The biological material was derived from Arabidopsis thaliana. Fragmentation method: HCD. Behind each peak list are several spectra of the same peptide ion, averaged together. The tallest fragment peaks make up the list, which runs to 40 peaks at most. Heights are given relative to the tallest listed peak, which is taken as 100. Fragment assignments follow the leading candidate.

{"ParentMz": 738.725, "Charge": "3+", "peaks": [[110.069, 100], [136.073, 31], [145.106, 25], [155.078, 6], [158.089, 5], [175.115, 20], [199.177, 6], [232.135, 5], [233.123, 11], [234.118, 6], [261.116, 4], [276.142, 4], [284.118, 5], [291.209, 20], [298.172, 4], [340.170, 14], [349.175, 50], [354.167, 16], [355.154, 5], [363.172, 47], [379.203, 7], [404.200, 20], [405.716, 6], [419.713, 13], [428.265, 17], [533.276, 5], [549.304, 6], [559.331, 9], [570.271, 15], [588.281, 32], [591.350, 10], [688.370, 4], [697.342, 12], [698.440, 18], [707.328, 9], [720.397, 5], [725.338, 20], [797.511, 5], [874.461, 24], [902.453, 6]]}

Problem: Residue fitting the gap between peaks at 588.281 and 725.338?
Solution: The observed gap, 137.057, agrees with the residue mass of histidine (H), 137.059.

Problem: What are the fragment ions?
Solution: [(110.069, "imm. H"), (363.172, "b5^2"), (588.281, "b4"), (145.106, "whole tag"), (874.461, "y8"), (175.115, "y1"), (725.338, "b5"), (404.200, "b2"), (354.167, "b5-H2O^2"), (570.271, "b4-H2O"), (419.713, "b6^2"), (697.342, "a5"), (591.350, "y5"), (707.328, "b5-H2O"), (155.078, "int PG"), (355.154, "int PGEA"), (158.089, "y1-NH3"), (284.118, "int PGE"), (533.276, "b8^2")]

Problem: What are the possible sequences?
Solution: (itraq4)-VC(cam)PSHILNFQPGEAFVVR
Probability: 99%
Other possibilities: none found